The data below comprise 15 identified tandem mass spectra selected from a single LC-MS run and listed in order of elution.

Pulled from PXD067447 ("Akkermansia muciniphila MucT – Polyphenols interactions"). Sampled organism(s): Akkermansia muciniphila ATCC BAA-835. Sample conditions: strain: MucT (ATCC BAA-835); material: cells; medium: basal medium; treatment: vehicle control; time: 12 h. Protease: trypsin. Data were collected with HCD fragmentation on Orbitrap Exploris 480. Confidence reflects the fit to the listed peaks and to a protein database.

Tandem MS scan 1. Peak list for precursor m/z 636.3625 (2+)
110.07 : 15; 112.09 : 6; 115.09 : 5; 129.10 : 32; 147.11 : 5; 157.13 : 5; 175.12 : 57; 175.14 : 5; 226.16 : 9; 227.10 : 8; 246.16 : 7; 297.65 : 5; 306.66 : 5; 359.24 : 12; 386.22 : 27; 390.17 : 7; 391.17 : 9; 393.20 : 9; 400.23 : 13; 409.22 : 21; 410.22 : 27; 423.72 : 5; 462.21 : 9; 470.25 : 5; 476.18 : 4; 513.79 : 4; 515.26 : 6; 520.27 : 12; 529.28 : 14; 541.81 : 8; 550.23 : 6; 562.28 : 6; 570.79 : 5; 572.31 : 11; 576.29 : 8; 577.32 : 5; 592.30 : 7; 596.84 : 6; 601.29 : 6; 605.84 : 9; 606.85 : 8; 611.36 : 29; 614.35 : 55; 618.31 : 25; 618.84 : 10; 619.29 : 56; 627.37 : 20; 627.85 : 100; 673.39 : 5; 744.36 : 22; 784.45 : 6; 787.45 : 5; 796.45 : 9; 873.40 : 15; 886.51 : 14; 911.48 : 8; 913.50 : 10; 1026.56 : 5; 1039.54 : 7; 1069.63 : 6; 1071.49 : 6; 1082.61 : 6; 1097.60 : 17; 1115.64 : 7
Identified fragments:
m/z 175.12: y1 +R
m/z 246.16: y2 +A
m/z 359.24: y3 +L
m/z 673.39: y6 +GKE
m/z 787.45: y7 +N
m/z 886.51: y8 +V
m/z 386.22: b4
m/z 784.45: b8
m/z 913.50: b9 +E
m/z 1026.56: b10 +L
m/z 513.79: b10++
m/z 1097.60: b11 +A
m/z 1082.61: y10-NH3
m/z 541.81: y10-NH3++
m/z 577.32: y11-NH3++
m/z 627.37: p-H2O++
m/z 627.85: p-NH3++
m/z 112.09: imm(R-NH3)
Peptide call: TAGRVNGKELAR (secure)
Likely co-fragmented peptide: ALSSRNDEPQR, 2+, precursor 636.82. Ions: y3 400.23, y4 529.28, b7 744.36, b8 873.40

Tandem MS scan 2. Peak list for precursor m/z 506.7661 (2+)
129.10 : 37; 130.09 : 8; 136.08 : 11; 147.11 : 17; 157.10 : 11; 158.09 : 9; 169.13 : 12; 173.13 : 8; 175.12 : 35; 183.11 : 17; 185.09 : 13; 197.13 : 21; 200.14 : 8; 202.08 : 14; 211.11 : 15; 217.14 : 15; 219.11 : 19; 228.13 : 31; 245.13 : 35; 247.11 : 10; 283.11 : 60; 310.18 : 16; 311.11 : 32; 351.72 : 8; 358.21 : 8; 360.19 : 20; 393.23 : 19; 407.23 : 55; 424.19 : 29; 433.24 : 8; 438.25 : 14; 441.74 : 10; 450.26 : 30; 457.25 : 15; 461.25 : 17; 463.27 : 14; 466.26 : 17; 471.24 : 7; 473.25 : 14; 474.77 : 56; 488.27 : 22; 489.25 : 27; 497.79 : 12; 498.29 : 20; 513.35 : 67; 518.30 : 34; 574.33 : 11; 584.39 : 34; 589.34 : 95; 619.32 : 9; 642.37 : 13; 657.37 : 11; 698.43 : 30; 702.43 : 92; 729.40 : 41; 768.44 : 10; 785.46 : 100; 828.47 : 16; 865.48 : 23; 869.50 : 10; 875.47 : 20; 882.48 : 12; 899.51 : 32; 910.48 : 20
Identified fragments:
m/z 147.11: y1 +K
m/z 518.30: y4 +SQR
m/z 589.34: y5 +A
m/z 702.43: y6 +L
m/z 351.72: y6++
m/z 865.48: y7 +Y
m/z 433.24: y7++
m/z 311.11: b2 +M[Oxidation]Y
m/z 424.19: b3 +L
m/z 129.10: y1-H2O
m/z 130.09: y1-NH3
m/z 247.11: b2-CH4SO
m/z 360.19: b3-CH4SO
m/z 283.11: a2
m/z 474.77: p-CH4SO++
m/z 136.08: imm(Y)
Peptide call: M[Oxidation]YLASQRK (secure)

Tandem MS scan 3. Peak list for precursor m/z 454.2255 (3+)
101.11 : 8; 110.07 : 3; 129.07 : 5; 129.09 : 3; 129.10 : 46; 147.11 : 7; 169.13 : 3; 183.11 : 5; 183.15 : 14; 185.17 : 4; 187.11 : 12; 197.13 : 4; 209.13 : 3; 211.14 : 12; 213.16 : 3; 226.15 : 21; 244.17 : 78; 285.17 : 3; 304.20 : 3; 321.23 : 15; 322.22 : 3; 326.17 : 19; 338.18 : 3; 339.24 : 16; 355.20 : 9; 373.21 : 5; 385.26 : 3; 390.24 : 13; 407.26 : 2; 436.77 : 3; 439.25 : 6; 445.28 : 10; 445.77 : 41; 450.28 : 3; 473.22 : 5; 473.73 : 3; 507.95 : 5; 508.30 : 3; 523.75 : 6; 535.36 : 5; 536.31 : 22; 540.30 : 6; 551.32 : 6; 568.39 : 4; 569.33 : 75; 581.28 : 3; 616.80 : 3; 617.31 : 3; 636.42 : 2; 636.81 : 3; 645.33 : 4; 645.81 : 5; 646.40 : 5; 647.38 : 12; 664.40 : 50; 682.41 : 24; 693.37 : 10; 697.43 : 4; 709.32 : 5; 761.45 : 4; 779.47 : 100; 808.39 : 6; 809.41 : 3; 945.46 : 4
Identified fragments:
m/z 338.18: y2 +YR
m/z 709.32: y5 +QEN
m/z 808.39: y6 +V
m/z 945.46: y7 +H
m/z 473.22: y7++
m/z 523.75: y8++ +T
m/z 616.80: y10++ +SV
m/z 129.07: b2 +AG
m/z 636.81: y11-NH3++
m/z 110.07: imm(H)
m/z 617.31: y10++ iso1
Peptide call: AGSVTHVQENYR (probable)
Likely co-fragmented peptide: KPLPVEPK, 2+, precursor 454.28. Ions: y1 147.11, b2 226.15, y2 244.17, y3 373.21, b5 535.36, y5 569.33, b6 664.40, y6 682.41, y7 779.47

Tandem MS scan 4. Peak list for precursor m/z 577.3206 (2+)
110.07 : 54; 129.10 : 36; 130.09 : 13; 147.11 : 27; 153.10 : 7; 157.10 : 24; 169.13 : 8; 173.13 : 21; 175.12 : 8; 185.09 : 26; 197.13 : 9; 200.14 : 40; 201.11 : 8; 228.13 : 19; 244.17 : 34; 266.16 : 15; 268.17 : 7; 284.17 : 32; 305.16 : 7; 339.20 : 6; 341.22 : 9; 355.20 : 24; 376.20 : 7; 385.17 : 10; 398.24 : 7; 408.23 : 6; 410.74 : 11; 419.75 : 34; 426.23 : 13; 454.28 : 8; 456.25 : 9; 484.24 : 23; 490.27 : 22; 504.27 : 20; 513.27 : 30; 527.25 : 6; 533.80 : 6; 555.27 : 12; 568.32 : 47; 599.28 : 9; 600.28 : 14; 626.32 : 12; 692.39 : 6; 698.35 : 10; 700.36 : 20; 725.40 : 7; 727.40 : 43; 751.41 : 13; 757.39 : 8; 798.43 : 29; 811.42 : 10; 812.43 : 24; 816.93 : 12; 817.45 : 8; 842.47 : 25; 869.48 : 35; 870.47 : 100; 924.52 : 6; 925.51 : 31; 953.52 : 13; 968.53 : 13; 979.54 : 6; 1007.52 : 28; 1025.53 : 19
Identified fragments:
m/z 147.11: y1 +K
m/z 454.28: y4 +GIH
m/z 725.40: y6 +RD
m/z 419.75: y7++ +L
m/z 953.52: y8 +D
m/z 533.80: y9++ +L
m/z 700.36: b6
m/z 757.39: b7 +G
m/z 870.47: b8 +I
m/z 1007.52: b9 +H
m/z 504.27: b9++
m/z 129.10: y1-H2O
m/z 130.09: y1-NH3
m/z 410.74: y7-H2O++
m/z 284.17: b5-H2O++
m/z 173.13: a2
m/z 842.47: a8
m/z 979.54: a9
m/z 568.32: p-H2O++
m/z 110.07: imm(H)
Peptide call: SLDLRDGIHK (secure)
Likely co-fragmented peptide: SPVAAPESAVPK, 2+, precursor 576.82. Ions: b2 185.09, y2 244.17, b4 355.20, b5 426.23, y7 727.40, y8 798.43, y9 869.48, y10 968.53

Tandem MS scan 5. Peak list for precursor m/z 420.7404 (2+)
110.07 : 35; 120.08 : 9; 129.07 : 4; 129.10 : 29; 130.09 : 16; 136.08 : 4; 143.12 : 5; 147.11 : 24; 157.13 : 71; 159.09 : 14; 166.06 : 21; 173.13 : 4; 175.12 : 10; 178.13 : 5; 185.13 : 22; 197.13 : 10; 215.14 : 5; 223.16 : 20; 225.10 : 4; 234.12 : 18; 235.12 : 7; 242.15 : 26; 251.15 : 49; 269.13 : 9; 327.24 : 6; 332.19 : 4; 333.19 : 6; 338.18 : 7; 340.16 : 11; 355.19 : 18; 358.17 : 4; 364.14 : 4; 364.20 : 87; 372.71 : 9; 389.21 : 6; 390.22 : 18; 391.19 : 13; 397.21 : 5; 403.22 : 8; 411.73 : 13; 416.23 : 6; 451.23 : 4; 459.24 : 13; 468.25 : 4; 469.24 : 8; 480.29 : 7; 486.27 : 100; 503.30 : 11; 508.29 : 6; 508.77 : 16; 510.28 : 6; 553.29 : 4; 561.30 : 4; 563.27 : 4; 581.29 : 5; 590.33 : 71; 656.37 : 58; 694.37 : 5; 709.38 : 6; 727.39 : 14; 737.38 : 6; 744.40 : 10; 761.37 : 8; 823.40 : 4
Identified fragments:
m/z 147.11: y1 +K
m/z 333.19: y2 +W
m/z 390.22: y3 +G
m/z 503.30: y4 +L
m/z 590.33: y5 +S
m/z 727.39: y6 +H
m/z 364.20: y6++
m/z 251.15: b2 +LH
m/z 338.18: b3 +S
m/z 508.29: b5 +LG
m/z 694.37: b6 +W
m/z 129.10: y1-H2O
m/z 130.09: y1-NH3
m/z 486.27: y4-NH3
m/z 709.38: y6-H2O
m/z 355.19: y6-H2O++
m/z 223.16: a2
m/z 480.29: a5
m/z 411.73: p-H2O++
m/z 225.10: int(HS)
m/z 110.07: imm(H)
m/z 159.09: imm(W)
Peptide call: LHSLGWK (secure)
Likely co-fragmented peptide: AIGLPGNAK, 2+, precursor 420.75. Ions: b2 185.13, b3 242.15, y3 332.19, y4 389.21, y7 656.37

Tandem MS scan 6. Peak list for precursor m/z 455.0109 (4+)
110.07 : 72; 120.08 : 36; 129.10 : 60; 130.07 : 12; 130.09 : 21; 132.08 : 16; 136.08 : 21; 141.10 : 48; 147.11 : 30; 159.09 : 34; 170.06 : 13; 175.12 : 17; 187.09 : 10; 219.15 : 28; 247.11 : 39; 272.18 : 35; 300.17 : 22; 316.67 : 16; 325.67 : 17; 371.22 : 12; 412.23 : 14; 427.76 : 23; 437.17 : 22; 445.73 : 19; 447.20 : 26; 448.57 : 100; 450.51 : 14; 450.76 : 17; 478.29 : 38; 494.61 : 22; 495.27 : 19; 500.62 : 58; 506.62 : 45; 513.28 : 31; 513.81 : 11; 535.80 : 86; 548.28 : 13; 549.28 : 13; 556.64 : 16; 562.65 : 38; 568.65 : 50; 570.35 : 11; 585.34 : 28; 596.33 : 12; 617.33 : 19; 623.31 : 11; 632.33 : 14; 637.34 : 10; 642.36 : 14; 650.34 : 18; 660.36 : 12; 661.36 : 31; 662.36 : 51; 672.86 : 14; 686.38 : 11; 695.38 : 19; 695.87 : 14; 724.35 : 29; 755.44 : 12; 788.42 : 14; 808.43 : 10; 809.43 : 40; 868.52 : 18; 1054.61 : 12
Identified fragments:
m/z 147.11: y1 +K
m/z 412.23: y4 +GAH
m/z 513.28: y5 +T
m/z 650.34: y6 +H
m/z 325.67: y6++
m/z 506.62: y13+++
m/z 568.65: y14+++ +W
m/z 300.17: b2 +LW
m/z 129.10: y1-H2O
m/z 130.09: y1-NH3
m/z 632.33: y6-H2O
m/z 316.67: y6-H2O++
m/z 272.18: a2
m/z 450.51: p-H2O++++
m/z 450.76: p-NH3++++
m/z 110.07: imm(H)
m/z 159.09: imm(W)
Peptide call: LWLKREDLLHTGAHK (secure)

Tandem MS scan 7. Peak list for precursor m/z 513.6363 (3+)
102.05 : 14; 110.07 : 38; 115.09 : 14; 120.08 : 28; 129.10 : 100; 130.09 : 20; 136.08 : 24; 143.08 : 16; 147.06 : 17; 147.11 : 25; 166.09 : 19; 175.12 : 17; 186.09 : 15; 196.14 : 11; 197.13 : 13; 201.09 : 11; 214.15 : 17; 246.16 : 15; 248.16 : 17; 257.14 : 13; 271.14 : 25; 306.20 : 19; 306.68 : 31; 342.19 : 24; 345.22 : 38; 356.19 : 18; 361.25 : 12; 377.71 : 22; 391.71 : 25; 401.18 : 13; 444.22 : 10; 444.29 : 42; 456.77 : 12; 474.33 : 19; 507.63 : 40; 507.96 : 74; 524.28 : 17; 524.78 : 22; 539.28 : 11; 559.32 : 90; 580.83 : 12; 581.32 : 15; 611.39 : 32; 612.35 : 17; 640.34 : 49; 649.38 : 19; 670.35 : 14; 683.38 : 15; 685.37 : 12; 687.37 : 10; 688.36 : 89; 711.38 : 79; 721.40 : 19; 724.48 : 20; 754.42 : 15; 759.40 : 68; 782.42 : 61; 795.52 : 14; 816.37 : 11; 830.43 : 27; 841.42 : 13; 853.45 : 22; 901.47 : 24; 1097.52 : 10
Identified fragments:
m/z 147.11: y1 +K
m/z 248.16: y2 +T
m/z 361.25: y3 +L
m/z 474.33: y4 +L
m/z 611.39: y5 +H
m/z 306.20: y5++
m/z 724.48: y6 +L
m/z 795.52: y7 +A
m/z 649.38: y12++
m/z 129.10: y1-H2O
m/z 130.09: y1-NH3
m/z 539.28: b5-NH3
m/z 524.28: b10-H2O++
m/z 524.78: b10-NH3++
m/z 580.83: b11-H2O++
m/z 581.32: b11-NH3++
m/z 214.15: a2
m/z 507.63: p-H2O+++
m/z 507.96: p-NH3+++
m/z 110.07: imm(H)
Peptide call: QIKADSTALHLLTK (secure)

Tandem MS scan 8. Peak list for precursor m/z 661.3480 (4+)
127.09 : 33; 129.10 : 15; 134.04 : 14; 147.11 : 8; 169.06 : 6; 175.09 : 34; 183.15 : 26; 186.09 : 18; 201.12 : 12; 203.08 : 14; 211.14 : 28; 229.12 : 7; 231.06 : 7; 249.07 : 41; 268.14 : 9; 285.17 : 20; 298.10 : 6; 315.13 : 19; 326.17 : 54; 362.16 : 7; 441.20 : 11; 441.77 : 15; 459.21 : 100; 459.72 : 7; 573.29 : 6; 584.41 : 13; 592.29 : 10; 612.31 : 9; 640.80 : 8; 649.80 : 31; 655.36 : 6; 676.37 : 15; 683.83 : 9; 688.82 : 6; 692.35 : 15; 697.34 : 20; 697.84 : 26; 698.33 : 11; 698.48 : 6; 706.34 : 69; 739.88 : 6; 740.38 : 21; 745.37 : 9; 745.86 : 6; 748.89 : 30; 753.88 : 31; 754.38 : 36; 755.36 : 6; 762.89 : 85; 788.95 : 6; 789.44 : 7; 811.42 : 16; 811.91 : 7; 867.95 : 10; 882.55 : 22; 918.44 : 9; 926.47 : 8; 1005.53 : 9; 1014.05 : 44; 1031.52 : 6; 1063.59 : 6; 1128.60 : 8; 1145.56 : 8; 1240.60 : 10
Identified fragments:
m/z 147.11: y1 +K
m/z 584.41: y5
m/z 882.55: y8 +PSN
m/z 441.77: y8++
m/z 788.95: y14++
m/z 1014.05: y18++
m/z 676.37: y18+++
m/z 1063.59: y19++ +V
m/z 203.08: b2 +AM
m/z 129.10: y1-H2O
m/z 1005.53: y18-NH3++
m/z 175.09: a2
Peptide call: AMGQEVPESHPQLELNPSNPLVKK (probable)
Likely co-fragmented peptide: QRPETKADQEDLLPLDD, 3+, precursor 661.66. Ions: y1 134.04, y2 249.07, b2 285.17, y3 362.16, y4 459.21, b5 612.31, b8 926.47

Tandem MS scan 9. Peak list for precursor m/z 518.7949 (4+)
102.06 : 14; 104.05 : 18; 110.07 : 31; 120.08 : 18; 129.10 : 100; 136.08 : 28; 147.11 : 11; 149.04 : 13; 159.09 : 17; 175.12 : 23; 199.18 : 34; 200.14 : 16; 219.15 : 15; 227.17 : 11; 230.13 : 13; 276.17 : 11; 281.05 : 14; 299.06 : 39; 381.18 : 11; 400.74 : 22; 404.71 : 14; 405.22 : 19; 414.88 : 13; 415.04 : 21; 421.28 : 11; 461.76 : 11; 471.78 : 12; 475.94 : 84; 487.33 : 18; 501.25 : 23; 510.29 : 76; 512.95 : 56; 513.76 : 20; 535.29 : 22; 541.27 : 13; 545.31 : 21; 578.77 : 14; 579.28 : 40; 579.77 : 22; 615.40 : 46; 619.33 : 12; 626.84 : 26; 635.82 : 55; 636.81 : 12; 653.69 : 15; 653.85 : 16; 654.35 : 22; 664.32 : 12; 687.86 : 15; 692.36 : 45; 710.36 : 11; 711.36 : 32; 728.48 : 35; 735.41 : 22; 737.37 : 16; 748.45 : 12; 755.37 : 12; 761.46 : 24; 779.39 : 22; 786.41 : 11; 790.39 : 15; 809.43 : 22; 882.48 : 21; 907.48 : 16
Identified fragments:
m/z 175.12: y1 +R
m/z 487.33: y4 +ALK
m/z 615.40: y5 +Q
m/z 728.48: y6 +I
m/z 421.28: y7++ +L
m/z 653.69: y17+++
m/z 227.17: b2 +LL
m/z 200.14: y3-NH3++
m/z 786.41: b7-NH3
m/z 199.18: a2
m/z 102.06: imm(E)
m/z 104.05: imm(M)
Peptide call: LLDKTTMENNALIQALKR (probable)

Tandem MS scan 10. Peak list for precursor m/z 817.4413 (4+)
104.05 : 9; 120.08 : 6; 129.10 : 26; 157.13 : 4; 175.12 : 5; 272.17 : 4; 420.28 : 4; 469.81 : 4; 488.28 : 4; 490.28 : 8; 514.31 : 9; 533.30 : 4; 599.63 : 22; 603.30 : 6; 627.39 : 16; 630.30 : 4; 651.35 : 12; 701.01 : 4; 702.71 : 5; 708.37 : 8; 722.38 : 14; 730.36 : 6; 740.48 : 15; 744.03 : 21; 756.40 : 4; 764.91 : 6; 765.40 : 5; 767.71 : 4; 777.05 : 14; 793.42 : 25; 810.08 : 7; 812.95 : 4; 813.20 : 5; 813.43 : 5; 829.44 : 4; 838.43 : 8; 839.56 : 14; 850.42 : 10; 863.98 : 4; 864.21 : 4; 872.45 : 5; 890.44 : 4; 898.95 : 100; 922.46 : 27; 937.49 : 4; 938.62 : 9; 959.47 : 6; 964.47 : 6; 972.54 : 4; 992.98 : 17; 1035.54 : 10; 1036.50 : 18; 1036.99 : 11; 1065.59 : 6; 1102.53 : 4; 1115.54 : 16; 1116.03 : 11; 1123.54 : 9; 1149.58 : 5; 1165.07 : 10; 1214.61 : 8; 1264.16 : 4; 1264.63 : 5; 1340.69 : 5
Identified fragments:
m/z 175.12: y1 +R
m/z 272.17: y2 +P
m/z 514.31: y4 +NK
m/z 627.39: y5 +L
m/z 740.48: y6 +L
m/z 839.56: y7 +V
m/z 420.28: y7++
m/z 938.62: y8 +V
m/z 469.81: y8++
m/z 812.95: y14++
m/z 702.71: y18+++
m/z 756.40: b13++
m/z 872.45: b15++ +MT
m/z 701.01: b18+++ +PME
m/z 1115.54: b19++ +E
m/z 744.03: b19+++
m/z 1165.07: b20++ +V
m/z 777.05: b20+++
m/z 1214.61: b21++ +V
m/z 810.08: b21+++
m/z 1264.16: b22++ +V
m/z 104.05: imm(M)
m/z 120.08: imm(F)
Peptide call: VTEKDFVKVDGRHMTPMEEVVVLLNKPR (probable)
Likely co-fragmented peptide: GTKDLDKTILDTNLEAAYEIAR, 3+, precursor 817.44. Ions: y4 488.28, y5 651.35, y6 722.38, y7 793.42, y8 922.46, b9 972.54, y9 1035.54, y10 1149.58

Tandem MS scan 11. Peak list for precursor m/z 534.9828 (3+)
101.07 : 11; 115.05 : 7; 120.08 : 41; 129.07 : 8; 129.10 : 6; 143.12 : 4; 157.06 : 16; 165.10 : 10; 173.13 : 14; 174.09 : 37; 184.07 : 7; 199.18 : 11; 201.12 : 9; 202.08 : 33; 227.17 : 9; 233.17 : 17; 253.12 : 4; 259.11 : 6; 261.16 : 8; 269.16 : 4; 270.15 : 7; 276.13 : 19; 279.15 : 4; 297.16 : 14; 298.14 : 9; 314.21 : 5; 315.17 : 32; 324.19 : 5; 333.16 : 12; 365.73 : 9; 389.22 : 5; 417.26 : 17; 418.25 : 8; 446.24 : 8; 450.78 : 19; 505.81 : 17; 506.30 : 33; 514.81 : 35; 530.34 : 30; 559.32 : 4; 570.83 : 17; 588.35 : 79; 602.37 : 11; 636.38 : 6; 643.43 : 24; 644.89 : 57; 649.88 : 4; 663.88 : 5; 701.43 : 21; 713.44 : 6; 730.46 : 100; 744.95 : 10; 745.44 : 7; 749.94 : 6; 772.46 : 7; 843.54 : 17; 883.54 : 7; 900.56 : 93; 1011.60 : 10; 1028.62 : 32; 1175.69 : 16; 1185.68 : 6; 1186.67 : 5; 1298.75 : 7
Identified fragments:
m/z 417.26: y3 +NRK
m/z 530.34: y4 +I
m/z 643.43: y5 +L
m/z 730.46: y6 +S
m/z 365.73: y6++
m/z 843.54: y7 +I
m/z 900.56: y8 +G
m/z 450.78: y8++
m/z 1028.62: y9 +Q
m/z 514.81: y9++
m/z 1175.69: y10 +F
m/z 588.35: y10++
m/z 644.89: y11++ +L
m/z 701.43: y12++ +L
m/z 744.95: y13++ +S
m/z 202.08: b2 +NS
m/z 315.17: b3 +L
m/z 129.10: y1-H2O
m/z 713.44: y6-NH3
m/z 883.54: y8-NH3
m/z 1011.60: y9-NH3
m/z 505.81: y9-H2O++
m/z 506.30: y9-NH3++
m/z 636.38: y11-NH3++
m/z 184.07: b2-H2O
m/z 297.16: b3-H2O
m/z 298.14: b3-NH3
m/z 174.09: a2
m/z 173.13: int(SL-CO)
m/z 199.18: int(LL-CO)
m/z 201.12: int(SL)
m/z 227.17: int(LL)
m/z 233.17: int(LF-CO)
m/z 261.16: int(LF)
m/z 276.13: int(FQ)
m/z 314.21: int(SLL)
m/z 333.16: int(FQG)
m/z 389.22: int(LFQ)
m/z 446.24: int(LFQG)
m/z 101.07: imm(Q)
m/z 120.08: imm(F)
Peptide call: NSLLFQGISLINRK (secure)

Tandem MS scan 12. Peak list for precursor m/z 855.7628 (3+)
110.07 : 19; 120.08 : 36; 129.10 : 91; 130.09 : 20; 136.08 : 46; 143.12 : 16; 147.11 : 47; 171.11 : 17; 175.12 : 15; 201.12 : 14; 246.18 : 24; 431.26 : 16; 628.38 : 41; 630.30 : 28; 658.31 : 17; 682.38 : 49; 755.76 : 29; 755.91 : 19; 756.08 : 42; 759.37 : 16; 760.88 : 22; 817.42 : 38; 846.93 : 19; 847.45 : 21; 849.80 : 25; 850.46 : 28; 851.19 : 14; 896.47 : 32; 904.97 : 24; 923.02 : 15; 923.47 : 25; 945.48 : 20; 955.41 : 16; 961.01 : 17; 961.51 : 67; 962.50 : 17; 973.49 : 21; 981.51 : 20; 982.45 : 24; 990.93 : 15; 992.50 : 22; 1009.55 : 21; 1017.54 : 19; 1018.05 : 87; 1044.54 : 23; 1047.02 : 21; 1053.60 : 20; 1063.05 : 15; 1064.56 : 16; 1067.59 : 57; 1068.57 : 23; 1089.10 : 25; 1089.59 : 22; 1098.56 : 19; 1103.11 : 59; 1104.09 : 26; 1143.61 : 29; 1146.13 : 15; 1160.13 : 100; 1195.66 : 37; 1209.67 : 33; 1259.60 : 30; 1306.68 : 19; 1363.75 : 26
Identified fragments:
m/z 175.12: y1 +R
m/z 658.31: y6
m/z 1259.60: y12
m/z 630.30: y12++
m/z 817.42: y23+++
m/z 945.48: b9
m/z 1044.54: b10 +V
m/z 1143.61: b11 +V
m/z 1306.68: b12 +Y
m/z 120.08: imm(F)
m/z 136.08: imm(Y)
Peptide call: DFLRAGGLDVVYPAGFQTPEDAAR (probable)

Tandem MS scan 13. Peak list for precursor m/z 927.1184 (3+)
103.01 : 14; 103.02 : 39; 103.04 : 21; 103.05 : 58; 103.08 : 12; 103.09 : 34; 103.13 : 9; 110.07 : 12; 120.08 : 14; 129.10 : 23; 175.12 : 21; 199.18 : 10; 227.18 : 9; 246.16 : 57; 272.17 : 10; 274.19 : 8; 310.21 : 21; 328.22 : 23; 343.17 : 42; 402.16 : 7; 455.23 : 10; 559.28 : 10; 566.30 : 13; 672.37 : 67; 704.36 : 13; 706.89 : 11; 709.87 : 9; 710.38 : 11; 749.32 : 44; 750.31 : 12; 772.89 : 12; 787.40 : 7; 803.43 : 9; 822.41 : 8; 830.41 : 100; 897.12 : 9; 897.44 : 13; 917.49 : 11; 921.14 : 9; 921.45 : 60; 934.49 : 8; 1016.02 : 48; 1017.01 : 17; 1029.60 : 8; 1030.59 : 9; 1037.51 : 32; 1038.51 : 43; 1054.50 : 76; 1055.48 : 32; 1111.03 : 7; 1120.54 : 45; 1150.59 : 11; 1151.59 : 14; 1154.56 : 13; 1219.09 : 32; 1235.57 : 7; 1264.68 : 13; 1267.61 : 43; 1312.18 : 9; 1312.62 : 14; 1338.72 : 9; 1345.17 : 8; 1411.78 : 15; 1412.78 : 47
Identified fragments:
m/z 175.12: y1 +R
m/z 246.16: y2 +A
m/z 559.28: y5 +SPE
m/z 672.37: y6 +I
m/z 787.40: y7 +D
m/z 1120.54: y9 +WF
m/z 1235.57: y10 +D
m/z 1016.02: y18++
m/z 1219.09: y21++ +YQD
m/z 343.17: b3 +RAD
m/z 749.32: b6 +YQD
m/z 566.30: b9++ +LIR
m/z 772.89: b14++
m/z 830.41: b15++ +D
m/z 1054.50: b18++ +WFD
m/z 1111.03: b19++ +I
m/z 1154.56: b20++ +S
m/z 1267.61: b22++ +PE
m/z 455.23: y4-NH3
m/z 921.45: p-NH3+++
m/z 199.18: int(LI-CO)
m/z 227.18: int(LI)
m/z 120.08: imm(F)
Peptide call: RADYQDLIRGVAGEDWFDISPEAR (probable)

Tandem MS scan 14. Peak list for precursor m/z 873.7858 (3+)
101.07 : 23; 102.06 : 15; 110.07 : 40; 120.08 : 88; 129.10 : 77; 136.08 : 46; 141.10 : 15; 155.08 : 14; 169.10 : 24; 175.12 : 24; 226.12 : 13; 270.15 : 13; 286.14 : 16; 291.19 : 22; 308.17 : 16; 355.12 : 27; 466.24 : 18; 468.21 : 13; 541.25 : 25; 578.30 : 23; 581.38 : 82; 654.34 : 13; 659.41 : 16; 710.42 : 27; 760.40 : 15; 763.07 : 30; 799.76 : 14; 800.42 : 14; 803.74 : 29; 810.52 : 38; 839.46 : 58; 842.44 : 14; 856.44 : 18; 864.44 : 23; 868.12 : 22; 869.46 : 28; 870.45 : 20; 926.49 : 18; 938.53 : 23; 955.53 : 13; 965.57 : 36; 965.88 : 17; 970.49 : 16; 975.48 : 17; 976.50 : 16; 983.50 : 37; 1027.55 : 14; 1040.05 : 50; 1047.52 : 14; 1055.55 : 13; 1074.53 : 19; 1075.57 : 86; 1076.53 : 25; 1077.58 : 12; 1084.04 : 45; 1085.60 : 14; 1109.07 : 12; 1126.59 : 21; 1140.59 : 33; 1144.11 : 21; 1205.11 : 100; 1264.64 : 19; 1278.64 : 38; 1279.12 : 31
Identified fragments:
m/z 175.12: y1 +R
m/z 466.24: y3 +YQ
m/z 578.30: y9++
m/z 926.49: y15++
m/z 983.50: y16++ +N
m/z 1040.05: y17++ +L
m/z 1075.57: y18++ +A
m/z 1144.11: y19++ +H
m/z 763.07: y19+++
m/z 541.25: b5
m/z 654.34: b6 +L
m/z 864.44: b8-NH3
m/z 868.12: p-NH3+++
m/z 101.07: imm(Q)
m/z 110.07: imm(H)
m/z 120.08: imm(F)
m/z 136.08: imm(Y)
Peptide call: GFQHALNIQNIIDITFRGDYQR (probable)
Likely co-fragmented peptide: YVADRMKWLYDNRDLIGGLEFVEEPPVLR, 4+, precursor 874.21. Ions: y5 581.38, y6 710.42, y7 839.46, y8 938.53, y9 1085.60

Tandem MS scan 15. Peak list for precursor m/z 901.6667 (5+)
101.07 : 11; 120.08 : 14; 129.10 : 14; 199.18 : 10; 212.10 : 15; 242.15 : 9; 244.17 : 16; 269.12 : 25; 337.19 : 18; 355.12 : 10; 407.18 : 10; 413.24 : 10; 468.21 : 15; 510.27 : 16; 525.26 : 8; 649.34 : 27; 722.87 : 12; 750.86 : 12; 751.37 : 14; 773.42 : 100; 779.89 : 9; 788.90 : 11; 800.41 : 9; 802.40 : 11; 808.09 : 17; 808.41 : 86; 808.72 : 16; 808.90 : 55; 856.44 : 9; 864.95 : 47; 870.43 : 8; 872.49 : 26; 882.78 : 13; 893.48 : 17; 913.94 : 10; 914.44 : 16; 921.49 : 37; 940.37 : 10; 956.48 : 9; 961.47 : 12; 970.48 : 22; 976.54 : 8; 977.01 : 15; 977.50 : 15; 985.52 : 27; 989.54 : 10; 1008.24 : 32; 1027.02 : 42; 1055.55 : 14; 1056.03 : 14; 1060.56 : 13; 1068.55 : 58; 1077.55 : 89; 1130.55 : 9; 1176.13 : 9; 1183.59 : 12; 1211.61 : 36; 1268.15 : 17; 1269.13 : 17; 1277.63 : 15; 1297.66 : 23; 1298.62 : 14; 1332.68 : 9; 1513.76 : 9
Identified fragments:
m/z 773.42: y7
m/z 872.49: y8 +V
m/z 1297.66: y12
m/z 649.34: y12++
m/z 722.87: y13++ +F
m/z 779.89: y14++ +N
m/z 808.41: y15++ +G
m/z 864.95: y16++ +L
m/z 921.49: y17++ +L
m/z 985.52: y18++ +Q
m/z 1176.13: y22++
m/z 893.48: y25+++ +ILT
m/z 870.43: b14++
m/z 913.94: b15++ +S
m/z 970.48: b16++ +I
m/z 1027.02: b17++ +L
m/z 1077.55: b18++ +T
m/z 1211.61: b21++ +PNG
m/z 1268.15: b22++ +L
m/z 129.10: y1-H2O
m/z 1183.59: y11-NH3
m/z 856.44: y16-NH3++
m/z 977.01: y18-NH3++
m/z 961.47: b16-H2O++
m/z 1068.55: b18-H2O++
m/z 212.10: int(PN)
m/z 242.15: int(IQ)
m/z 269.12: int(PNG)
m/z 510.27: int(PNGLQ)
m/z 101.07: imm(Q)
m/z 120.08: imm(F)
m/z 914.44: b15++ iso1
Peptide call: YNDRPWVGIQFHPESILTPNGLQLLGNFPDNVVPSGQKEK (probable)